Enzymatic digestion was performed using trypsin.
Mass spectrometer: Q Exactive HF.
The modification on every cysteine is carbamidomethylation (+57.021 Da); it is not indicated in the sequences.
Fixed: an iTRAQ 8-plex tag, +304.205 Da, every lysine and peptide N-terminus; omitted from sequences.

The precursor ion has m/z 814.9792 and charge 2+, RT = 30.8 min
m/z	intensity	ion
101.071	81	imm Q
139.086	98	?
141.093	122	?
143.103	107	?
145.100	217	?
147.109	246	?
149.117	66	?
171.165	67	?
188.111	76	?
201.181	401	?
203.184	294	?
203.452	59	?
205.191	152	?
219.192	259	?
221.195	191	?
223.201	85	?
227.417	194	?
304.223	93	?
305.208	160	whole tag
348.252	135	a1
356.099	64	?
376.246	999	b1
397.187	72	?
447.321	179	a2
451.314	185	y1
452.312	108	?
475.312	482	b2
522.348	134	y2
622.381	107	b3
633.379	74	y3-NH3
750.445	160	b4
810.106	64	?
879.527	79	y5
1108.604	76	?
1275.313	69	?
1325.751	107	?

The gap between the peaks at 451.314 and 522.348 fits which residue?
The gap amounts to 71.034; the matching residue is alanine (A) at residue mass 71.037.

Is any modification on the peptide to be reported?
No reportable modification.

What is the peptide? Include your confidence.
1) AVFQTQQAK	99%